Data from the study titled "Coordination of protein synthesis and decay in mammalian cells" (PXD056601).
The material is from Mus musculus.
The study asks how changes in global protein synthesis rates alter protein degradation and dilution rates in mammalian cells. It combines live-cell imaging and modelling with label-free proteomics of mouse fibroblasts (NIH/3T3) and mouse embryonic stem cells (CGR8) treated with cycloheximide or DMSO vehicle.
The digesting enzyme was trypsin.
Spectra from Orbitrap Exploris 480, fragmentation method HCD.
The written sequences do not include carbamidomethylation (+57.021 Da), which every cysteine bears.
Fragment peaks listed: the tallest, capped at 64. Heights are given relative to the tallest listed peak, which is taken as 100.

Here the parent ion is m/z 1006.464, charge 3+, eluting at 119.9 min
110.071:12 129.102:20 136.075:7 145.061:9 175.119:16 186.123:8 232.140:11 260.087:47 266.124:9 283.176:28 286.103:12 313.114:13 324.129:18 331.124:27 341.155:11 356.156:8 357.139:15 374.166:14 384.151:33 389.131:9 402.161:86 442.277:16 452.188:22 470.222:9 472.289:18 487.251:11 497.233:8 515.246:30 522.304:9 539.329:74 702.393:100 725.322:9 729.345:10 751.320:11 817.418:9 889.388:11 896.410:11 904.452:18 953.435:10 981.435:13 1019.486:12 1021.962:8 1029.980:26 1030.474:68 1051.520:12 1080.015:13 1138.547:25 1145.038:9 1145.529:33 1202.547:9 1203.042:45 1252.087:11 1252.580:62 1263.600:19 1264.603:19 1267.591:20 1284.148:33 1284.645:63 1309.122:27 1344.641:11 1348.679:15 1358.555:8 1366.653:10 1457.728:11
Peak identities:
- 136.075: Y immonium
- 145.061: b2
- 175.119: y1
- 232.140: y2
- 260.087: b3
- 283.176: int(PGK)
- 313.114: b4-H2O
- 331.124: b4
- 374.166: a5
- 384.151: b5-H2O
- 402.161: b5
- 442.277: y4
- 487.251: a6
- 497.233: b6-H2O
- 515.246: b6
- 729.345: b8
- 1021.962: y18^2+
Suggested sequence: SGDAAIVDM[Oxidation]VPGKPM[Oxidation]CVESFSDYSPLGR
Confidence: 0.90
Alternatives: n/a
Molecular formula: C128H201N33O45S3; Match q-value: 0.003; From protein: Elongation factor 1-alpha (Eef1a1, Q3TII3); Measured neutral mass: 3016.370 Da